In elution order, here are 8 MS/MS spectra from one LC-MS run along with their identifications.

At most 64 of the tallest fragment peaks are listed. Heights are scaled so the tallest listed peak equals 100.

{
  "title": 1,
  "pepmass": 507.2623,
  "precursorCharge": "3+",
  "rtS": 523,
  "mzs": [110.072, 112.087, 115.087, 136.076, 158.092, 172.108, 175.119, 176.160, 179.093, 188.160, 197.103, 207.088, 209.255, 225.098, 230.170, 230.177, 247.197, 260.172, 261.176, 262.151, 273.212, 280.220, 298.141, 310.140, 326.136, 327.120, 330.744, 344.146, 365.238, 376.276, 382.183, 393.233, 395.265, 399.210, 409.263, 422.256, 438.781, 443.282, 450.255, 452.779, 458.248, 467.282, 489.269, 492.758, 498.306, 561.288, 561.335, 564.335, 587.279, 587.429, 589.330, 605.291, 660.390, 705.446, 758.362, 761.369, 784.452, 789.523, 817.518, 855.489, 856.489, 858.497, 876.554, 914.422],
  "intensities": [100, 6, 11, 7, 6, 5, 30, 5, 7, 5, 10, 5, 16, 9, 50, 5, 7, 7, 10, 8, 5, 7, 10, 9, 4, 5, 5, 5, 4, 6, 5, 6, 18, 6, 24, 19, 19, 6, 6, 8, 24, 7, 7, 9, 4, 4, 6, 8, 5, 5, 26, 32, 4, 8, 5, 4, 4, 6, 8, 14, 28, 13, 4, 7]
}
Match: [TMT6plex]-YGRPPDS[Dehydrated]HHSR
Match probability: 0.90
Fragment matches: 175.119 is y1 +R, 262.151 is y2 +S, 399.210 is y3 +H, 605.291 is y5 +S[Dehydrated]H, 914.422 is y8 +PPD, 393.233 is b1 +[TMT6plex]-Y, 450.255 is b2 +G, 458.248 is b6++, 492.758 is b7++ +S[Dehydrated], 561.288 is b8++ +H, 158.092 is y1-NH3, 382.183 is y3-NH3, 587.279 is y5-H2O, 589.330 is b3-NH3, 365.238 is a1, 422.256 is a2, 179.093 is int(S[Dehydrated]H-CO), 197.103 is int(HS-CO), 207.088 is int(S[Dehydrated]H), 225.098 is int(HS), 310.140 is int(PPD), 326.136 is int(S[Dehydrated]HH-H2O), 344.146 is int(S[Dehydrated]HH), 110.072 is imm(H), 112.087 is imm(R-NH3), 136.076 is imm(Y), 230.170 is tag ion

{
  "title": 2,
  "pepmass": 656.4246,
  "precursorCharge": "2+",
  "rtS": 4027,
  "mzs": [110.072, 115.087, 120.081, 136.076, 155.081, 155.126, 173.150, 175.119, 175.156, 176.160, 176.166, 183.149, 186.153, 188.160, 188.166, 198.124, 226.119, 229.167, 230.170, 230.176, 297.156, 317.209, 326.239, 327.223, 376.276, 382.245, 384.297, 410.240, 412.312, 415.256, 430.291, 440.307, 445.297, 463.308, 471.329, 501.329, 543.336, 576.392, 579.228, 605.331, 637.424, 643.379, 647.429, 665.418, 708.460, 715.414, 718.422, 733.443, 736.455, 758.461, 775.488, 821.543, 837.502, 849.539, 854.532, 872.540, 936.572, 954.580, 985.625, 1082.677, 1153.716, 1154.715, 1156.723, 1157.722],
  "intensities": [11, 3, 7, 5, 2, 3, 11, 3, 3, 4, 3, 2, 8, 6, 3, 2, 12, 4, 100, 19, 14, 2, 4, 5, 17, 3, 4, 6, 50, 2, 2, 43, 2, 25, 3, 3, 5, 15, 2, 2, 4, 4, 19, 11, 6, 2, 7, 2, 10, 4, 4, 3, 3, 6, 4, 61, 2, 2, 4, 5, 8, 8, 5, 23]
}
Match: [TMT6plex]-PLPQALSK[TMT6plex]
Match probability: 0.99
Fragment matches: 376.276 is y1 +K[TMT6plex], 463.308 is y2 +S, 576.392 is y3 +L, 647.429 is y4 +A, 775.488 is y5 +Q, 872.540 is y6 +P, 985.625 is y7 +L, 327.223 is b1 +[TMT6plex]-P, 440.307 is b2 +L, 665.418 is b4 +PQ, 736.455 is b5 +A, 849.539 is b6 +L, 936.572 is b7 +S, 445.297 is y2-H2O, 758.461 is y5-NH3, 854.532 is y6-H2O, 412.312 is a2, 637.424 is a4, 708.460 is a5, 821.543 is a6, 198.124 is int(PQ-CO), 226.119 is int(PQ), 297.156 is int(PQA), 410.240 is int(LPQA), 230.170 is tag ion

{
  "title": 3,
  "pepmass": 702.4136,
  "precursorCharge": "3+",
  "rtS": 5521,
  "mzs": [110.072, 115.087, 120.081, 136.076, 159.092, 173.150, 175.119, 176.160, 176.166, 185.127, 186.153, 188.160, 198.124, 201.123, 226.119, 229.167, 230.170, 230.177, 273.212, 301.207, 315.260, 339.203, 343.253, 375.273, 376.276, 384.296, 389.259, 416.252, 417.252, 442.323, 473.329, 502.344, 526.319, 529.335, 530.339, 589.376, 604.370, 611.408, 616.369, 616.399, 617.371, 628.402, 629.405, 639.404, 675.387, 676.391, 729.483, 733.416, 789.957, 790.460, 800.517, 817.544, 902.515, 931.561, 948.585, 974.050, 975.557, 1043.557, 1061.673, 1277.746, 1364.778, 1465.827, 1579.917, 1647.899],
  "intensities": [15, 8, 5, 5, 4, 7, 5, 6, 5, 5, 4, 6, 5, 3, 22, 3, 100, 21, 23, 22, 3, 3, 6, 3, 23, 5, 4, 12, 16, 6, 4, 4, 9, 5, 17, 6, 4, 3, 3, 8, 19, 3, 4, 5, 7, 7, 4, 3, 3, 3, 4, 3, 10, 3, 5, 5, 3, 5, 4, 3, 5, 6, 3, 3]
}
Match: [TMT6plex]-APQLTSSELMAITRK[TMT6plex] via the M+1 peak
Match probability: 0.99
Fragment matches: 376.276 is y1 +K[TMT6plex], 817.544 is y5, 948.585 is y6 +M, 1061.673 is y7 +L, 1277.746 is y9 +SE, 1364.778 is y10 +S, 1465.827 is y11 +T, 733.416 is y11++, 789.957 is y12++ +L, 902.515 is y14++ +PQ, 301.207 is b1 +[TMT6plex]-A, 526.319 is b3 +PQ, 639.404 is b4 +L, 1043.557 is b8, 616.399 is y3-NH3, 729.483 is y4-NH3, 800.517 is y5-NH3, 931.561 is y6-NH3, 273.212 is a1, 611.408 is a4, 339.203 is int(PQL), 230.170 is tag ion, 790.460 is y12++ isotope

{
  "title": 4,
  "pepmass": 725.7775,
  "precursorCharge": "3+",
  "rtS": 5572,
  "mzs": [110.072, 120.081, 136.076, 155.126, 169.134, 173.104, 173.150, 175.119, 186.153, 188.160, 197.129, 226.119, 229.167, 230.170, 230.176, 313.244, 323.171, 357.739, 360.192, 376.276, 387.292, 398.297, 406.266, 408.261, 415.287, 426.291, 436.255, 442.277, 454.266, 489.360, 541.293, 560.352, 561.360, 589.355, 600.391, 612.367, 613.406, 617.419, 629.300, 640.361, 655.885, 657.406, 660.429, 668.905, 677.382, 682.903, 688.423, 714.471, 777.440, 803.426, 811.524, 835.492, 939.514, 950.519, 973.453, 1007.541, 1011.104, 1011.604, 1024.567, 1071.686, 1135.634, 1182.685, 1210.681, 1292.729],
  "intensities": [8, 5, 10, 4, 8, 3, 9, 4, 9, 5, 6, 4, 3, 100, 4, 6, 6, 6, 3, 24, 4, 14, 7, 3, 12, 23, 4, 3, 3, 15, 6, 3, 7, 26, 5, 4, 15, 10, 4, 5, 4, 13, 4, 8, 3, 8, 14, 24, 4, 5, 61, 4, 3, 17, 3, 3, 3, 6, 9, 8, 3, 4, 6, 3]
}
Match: [TMT6plex]-PVYVFDGK[TMT6plex]PPQLK[TMT6plex]
Match probability: 0.99
Fragment matches: 376.276 is y1 +K[TMT6plex], 489.360 is y2 +L, 617.419 is y3 +Q, 714.471 is y4 +P, 357.739 is y4++, 811.524 is y5 +P, 406.266 is y5++, 613.406 is y7++ +GK[TMT6plex], 426.291 is b2 +[TMT6plex]-PV, 589.355 is b3 +Y, 688.423 is b4 +V, 835.492 is b5 +F, 950.519 is b6 +D, 1007.541 is b7 +G, 682.903 is b8++ +K[TMT6plex], 600.391 is y3-NH3, 398.297 is a2, 561.360 is a3, 660.429 is a4, 226.119 is int(PQ), 323.171 is int(PPQ), 387.292 is int(GK[TMT6plex]-CO), 415.287 is int(GK[TMT6plex]), 436.255 is int(PPQL), 677.382 is int(FDGK[TMT6plex]), 120.081 is imm(F), 136.076 is imm(Y), 230.170 is tag ion

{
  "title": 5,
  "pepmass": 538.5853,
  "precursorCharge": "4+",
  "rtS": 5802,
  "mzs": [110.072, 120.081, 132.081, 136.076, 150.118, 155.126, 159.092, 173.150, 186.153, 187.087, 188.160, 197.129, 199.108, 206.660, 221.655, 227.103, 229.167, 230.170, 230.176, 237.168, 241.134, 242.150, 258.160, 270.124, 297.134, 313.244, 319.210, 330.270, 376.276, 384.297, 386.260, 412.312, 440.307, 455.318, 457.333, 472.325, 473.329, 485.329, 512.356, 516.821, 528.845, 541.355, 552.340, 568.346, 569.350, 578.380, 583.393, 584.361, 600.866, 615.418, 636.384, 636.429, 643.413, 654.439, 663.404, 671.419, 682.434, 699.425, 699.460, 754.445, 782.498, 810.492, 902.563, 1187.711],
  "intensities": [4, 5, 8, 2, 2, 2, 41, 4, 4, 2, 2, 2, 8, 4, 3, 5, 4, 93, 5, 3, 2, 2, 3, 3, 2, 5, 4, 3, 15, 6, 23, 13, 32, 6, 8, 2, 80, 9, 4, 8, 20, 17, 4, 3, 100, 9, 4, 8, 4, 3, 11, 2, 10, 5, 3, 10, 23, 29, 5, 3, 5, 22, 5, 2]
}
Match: [TMT6plex]-PIEIQWVK[TMT6plex]PEPK[TMT6plex]
Match probability: 0.99
Fragment matches: 376.276 is y1 +K[TMT6plex], 473.329 is y2 +P, 237.168 is y2++, 699.425 is y4 +PE, 528.845 is y5++ +K[TMT6plex], 578.380 is y6++ +V, 671.419 is y7++ +W, 440.307 is b2 +[TMT6plex]-PI, 569.350 is b3 +E, 682.434 is b4 +I, 810.492 is b5 +Q, 455.318 is y2-H2O, 584.361 is y3-H2O, 412.312 is a2, 541.355 is a3, 654.439 is a4, 782.498 is a5, 199.108 is int(PE-CO), 227.103 is int(PE), 242.150 is int(IQ), 457.333 is int(VK[TMT6plex]), 643.413 is int(WVK[TMT6plex]), 159.092 is imm(W), 230.170 is tag ion

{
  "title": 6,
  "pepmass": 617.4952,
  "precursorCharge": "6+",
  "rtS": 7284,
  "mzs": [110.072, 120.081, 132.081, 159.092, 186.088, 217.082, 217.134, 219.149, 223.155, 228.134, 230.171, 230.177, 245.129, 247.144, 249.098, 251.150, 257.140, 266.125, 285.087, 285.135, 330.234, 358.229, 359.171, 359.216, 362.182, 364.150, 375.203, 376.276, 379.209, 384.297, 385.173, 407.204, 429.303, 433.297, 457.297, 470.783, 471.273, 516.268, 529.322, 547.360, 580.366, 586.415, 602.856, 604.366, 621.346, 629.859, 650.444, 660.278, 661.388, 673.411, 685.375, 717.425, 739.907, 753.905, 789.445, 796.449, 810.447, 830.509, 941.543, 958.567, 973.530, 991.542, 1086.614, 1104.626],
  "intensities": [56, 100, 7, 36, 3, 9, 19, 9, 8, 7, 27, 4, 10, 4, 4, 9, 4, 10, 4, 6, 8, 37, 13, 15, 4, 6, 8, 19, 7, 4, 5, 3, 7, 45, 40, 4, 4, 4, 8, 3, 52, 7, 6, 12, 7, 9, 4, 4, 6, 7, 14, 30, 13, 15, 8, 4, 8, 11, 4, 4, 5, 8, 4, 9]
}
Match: [TMT6plex]-QVFGQTTIHQHIPFNWDSEFVQLHFGK[TMT6plex] via the M+1 peak
Match probability: 0.98
Fragment matches: 376.276 is y1 +K[TMT6plex], 433.297 is y2 +G, 580.366 is y3 +F, 717.425 is y4 +H, 359.216 is y4++, 830.509 is y5 +L, 958.567 is y6 +Q, 529.322 is y7++ +V, 602.856 is y8++ +F, 358.229 is b1 +[TMT6plex]-Q, 457.297 is b2 +V, 604.366 is b3 +F, 661.388 is b4 +G, 789.445 is b5 +Q, 991.542 is b7 +TT, 1104.626 is b8 +I, 621.346 is b9++ +H, 685.375 is b10++ +Q, 753.905 is b11++ +H, 810.447 is b12++ +I, 941.543 is y6-NH3, 471.273 is y6-NH3++, 973.530 is b7-H2O, 1086.614 is b8-H2O, 330.234 is a1, 429.303 is a2, 186.088 is int(GQ), 217.082 is int(SE), 217.134 is int(PF-CO), 219.149 is int(VF-CO), 223.155 is int(IH-CO), 228.134 is int(VQ), 245.129 is int(PF), 247.144 is int(VF), 251.150 is int(IH), 257.140 is int(HF-CO), 266.125 is int(HQ), 285.135 is int(HF), 359.171 is int(PFN), 364.150 is int(SEF), 375.203 is int(FVQ), 379.209 is int(IHQ), 516.268 is int(IHQH), 660.278 is int(PFNWD), 110.072 is imm(H), 120.081 is imm(F), 159.092 is imm(W), 230.171 is tag ion

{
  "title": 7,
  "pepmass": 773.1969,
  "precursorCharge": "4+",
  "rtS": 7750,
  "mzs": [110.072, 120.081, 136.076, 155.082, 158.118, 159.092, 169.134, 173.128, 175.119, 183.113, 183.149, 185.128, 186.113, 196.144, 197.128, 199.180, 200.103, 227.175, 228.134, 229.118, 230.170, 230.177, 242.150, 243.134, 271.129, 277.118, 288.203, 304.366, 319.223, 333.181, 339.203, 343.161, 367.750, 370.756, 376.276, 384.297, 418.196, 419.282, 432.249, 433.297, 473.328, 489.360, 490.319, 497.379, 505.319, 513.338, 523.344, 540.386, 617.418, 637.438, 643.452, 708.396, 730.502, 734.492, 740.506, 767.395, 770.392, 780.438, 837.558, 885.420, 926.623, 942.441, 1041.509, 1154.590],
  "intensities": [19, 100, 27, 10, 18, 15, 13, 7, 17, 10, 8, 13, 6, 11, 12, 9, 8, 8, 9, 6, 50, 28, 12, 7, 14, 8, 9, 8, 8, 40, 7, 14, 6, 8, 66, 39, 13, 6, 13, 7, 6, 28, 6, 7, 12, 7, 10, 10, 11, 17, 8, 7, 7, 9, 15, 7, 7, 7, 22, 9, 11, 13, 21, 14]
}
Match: [TMT6plex]-FYTEN[Deamidated]GVLLLAQLLNEDPVLQLK[TMT6plex]
Match probability: 0.90
Fragment matches: 376.276 is y1 +K[TMT6plex], 489.360 is y2 +L, 617.418 is y3 +Q, 730.502 is y4 +L, 926.623 is y6 +PV, 770.392 is b4, 885.420 is b5 +N[Deamidated], 942.441 is b6 +G, 1041.509 is b7 +V, 1154.590 is b8 +L, 120.081 is imm(F), 136.076 is imm(Y), 230.170 is tag ion

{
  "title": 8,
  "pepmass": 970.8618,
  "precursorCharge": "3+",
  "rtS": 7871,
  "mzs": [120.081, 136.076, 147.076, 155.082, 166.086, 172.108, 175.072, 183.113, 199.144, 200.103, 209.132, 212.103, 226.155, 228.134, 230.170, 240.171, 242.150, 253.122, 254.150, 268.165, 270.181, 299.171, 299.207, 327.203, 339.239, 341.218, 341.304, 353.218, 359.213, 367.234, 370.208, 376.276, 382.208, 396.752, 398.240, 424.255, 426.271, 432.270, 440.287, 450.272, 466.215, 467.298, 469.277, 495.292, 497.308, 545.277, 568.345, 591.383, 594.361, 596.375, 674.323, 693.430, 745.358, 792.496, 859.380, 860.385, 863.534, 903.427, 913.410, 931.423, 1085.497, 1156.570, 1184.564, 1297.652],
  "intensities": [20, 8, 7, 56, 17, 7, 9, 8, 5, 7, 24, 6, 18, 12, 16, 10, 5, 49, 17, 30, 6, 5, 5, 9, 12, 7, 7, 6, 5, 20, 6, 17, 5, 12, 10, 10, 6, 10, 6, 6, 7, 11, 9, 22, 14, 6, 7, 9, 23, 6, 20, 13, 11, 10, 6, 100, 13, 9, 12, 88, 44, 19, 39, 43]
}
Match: [TMT6plex]-EGEEADAPGVIPGIVGAVVVAVAGAISSF
Match probability: 0.90
Fragment matches: 166.086 is y1 +F, 253.122 is y2 +S, 359.213 is b1 +[TMT6plex]-E, 545.277 is b3 +GE, 674.323 is b4 +E, 745.358 is b5 +A, 860.385 is b6 +D, 931.423 is b7 +A, 1085.497 is b9 +PG, 1184.564 is b10 +V, 1297.652 is b11 +I, 913.410 is b7-H2O, 903.427 is a7, 1156.570 is a10, 147.076 is int(SS-CO), 155.082 is int(PG), 175.072 is int(SS), 199.144 is int(VV), 200.103 is int(AGA), 228.134 is int(VGA), 242.150 is int(AVA), 254.150 is int(PGV), 268.165 is int(IPG), 270.181 is int(GVI), 299.171 is int(AVAG), 327.203 is int(GIVG), 341.218 is int(IVGA), 367.234 is int(PGVI), 424.255 is int(PGIVG), 495.292 is int(PGIVGA), 120.081 is imm(F), 230.170 is tag ion

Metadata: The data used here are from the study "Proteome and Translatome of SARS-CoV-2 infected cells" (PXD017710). The material is from Homo sapiens. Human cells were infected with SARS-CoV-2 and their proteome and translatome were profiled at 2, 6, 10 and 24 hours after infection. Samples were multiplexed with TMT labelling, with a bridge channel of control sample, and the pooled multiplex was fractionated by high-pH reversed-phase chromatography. Conditions of this sample: run type: fraction series; material: cells; fraction: 7. Peptides were generated by digestion with trypsin. Acquisition details: instrument Q Exactive HF, fragmentation HCD.